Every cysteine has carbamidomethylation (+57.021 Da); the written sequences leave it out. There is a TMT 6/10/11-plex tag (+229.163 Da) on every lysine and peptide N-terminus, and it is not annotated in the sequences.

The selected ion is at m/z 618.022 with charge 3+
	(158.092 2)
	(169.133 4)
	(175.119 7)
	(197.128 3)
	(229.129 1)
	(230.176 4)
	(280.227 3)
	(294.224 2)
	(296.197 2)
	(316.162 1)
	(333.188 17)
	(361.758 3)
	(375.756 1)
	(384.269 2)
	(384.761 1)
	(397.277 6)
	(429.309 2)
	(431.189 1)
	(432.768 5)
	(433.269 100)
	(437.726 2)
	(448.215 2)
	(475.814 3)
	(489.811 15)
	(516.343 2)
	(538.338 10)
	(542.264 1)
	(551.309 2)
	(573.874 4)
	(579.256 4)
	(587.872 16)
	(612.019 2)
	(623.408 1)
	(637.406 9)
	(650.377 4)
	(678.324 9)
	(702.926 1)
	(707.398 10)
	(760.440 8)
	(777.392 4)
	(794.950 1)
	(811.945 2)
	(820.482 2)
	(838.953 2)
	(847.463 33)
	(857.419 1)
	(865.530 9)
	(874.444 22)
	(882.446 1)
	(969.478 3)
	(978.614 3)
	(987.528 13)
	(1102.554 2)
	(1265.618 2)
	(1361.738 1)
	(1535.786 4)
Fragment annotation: [(175.119, "y1 +R"), (333.188, "y3 +SA"), (448.215, "y4 +D"), (579.256, "y5 +M"), (678.324, "y6 +V"), (777.392, "y7 +V"), (874.444, "y8 +P"), (437.726, "y8++"), (987.528, "y9 +I"), (1102.554, "y10 +D"), (1265.618, "y11 +Y"), (375.756, "b2++ +KY"), (865.530, "b3 +D"), (433.269, "b3++"), (978.614, "b4 +I"), (489.811, "b4++"), (538.338, "b5++ +P"), (587.872, "b6++ +V"), (637.406, "b7++ +V"), (702.926, "b8++ +M"), (760.440, "b9++ +D"), (158.092, "y1-NH3"), (229.129, "y2-NH3"), (316.162, "y3-NH3"), (431.189, "y4-NH3"), (857.419, "y8-NH3"), (794.950, "b10-H2O++"), (612.019, "precursor-H2O+++"), (169.133, "internal PV-CO"), (197.128, "internal PV"), (296.197, "internal PVV"), (542.264, "internal PVVMD")]
Best candidate: KYDIPVVMDSAR
Posterior probability: 0.99
PTMs: only the fixed ones
Theoretical neutral mass: 1851.0330 Da
Intensity explained: 73%
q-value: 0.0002
Protein: Tryptophanase (tnaA, Q8XB34)
Taxon: Escherichia coli
Precursor neutral mass: 1851.044 Da
Order not fixed by the main ion series: S10-A11

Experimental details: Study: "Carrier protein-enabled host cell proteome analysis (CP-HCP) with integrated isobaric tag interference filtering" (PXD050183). Taxon: Escherichia coli. Conditions of this sample: strain: DH5-alpha; material: cell lysate digest; medium: LB broth. Proteins were digested with trypsin. The peptide ions were fragmented by HCD; the mass spectrometer was Orbitrap Fusion.